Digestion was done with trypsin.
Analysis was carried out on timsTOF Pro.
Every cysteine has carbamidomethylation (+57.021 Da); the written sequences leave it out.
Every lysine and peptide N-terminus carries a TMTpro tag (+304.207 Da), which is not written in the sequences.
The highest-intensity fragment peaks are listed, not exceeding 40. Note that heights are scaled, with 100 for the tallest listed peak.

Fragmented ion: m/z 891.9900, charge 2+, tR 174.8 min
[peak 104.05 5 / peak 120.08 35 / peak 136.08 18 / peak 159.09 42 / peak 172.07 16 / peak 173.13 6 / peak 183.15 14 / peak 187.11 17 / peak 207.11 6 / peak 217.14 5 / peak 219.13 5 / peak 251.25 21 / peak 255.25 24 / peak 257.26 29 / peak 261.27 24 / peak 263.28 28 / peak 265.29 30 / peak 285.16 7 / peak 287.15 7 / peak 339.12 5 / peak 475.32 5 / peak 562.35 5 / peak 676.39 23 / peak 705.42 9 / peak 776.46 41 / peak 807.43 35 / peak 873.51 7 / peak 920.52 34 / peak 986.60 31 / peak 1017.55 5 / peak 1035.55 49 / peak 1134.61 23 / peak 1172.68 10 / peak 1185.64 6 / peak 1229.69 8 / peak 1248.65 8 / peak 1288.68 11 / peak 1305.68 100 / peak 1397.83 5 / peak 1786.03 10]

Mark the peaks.
m/z 136.08: imm Y
m/z 159.09: imm W
m/z 705.42: b(3)
m/z 776.46: b(4)
m/z 873.51: b(5)
m/z 986.60: b(6)
m/z 1172.68: b(7)
m/z 1229.69: b(8)

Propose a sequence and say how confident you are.
  WTLAPIWGTLYSA [99%]

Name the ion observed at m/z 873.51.
m/z 873.51: b(5), the first 5 residues (WTLAP), charge 1+.

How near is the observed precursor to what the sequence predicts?
The computed m/z is 891.9911; the error is therefore -1.3 ppm.

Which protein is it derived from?
Translocator protein (Tspo, G3HXT9), residues 47 to 59.

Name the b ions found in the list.
b3, b4, b5, b6, b7 and b8.